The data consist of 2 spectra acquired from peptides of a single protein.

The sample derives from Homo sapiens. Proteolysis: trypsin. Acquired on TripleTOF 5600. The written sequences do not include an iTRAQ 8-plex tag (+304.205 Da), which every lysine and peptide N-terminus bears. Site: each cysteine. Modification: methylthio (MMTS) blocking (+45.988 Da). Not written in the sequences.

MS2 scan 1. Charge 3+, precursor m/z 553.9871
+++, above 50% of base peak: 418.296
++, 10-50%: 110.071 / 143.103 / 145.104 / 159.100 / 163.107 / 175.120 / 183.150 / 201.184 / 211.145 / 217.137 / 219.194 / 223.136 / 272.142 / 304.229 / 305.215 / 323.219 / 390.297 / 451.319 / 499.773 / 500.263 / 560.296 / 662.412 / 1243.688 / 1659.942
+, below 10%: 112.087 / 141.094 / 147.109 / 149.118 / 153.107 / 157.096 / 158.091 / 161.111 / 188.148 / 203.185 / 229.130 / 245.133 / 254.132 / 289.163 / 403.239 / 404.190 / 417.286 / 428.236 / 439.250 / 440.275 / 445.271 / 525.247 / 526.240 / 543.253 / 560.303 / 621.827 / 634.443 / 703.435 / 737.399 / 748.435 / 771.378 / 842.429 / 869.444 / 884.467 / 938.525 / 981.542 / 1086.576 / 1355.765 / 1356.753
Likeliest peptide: LPFPIIDDRNR (prob. 99%)
Ions assigned: 175.120 [y(1)] | 289.163 [y(2)] | 445.271 [y(3)] | 223.136 [y(3)(2+)] | 560.296 [y(4)] | 499.773 [y(8)(2+)] | 621.827 [y(10)(2+)] | 418.296 [b(1)] | 662.412 [b(3)] | 158.091 [y(1)-NH3] | 428.236 [y(3)-NH3] | 543.253 [y(4)-NH3] | 771.378 [y(6)-NH3] | 884.467 [y(7)-NH3] | 390.297 [a(1)] | 112.087 [immonium R-NH3] | 305.215 [tag ion]

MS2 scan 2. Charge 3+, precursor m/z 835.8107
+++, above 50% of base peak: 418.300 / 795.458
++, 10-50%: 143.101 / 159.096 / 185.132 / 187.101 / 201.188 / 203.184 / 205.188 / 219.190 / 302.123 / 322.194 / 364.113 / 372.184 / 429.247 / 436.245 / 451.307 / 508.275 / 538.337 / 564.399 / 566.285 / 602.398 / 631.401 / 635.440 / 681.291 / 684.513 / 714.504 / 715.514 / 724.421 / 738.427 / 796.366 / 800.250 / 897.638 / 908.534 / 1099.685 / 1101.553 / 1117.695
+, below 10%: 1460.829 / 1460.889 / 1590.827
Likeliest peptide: LIALSIDSVEDHLAWSK (prob. 99%)
Ions assigned: 724.421 [y(3)] | 795.458 [y(4)] | 908.534 [y(5)] | 1590.827 [y(11)] | 418.300 [b(1)] | 715.514 [b(4)] | 1117.695 [b(8)] | 1460.829 [b(11)] | 1099.685 [b(8)-H2O] | 508.275 [int. HLAW]

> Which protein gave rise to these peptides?
Peroxiredoxin-6 (PRDX6, P30041).

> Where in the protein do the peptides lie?
LIALSIDSVEDHLAWSK (68-84), LPFPIIDDRNR (98-108).

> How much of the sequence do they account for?
12% of the protein: 28 of 224 residues.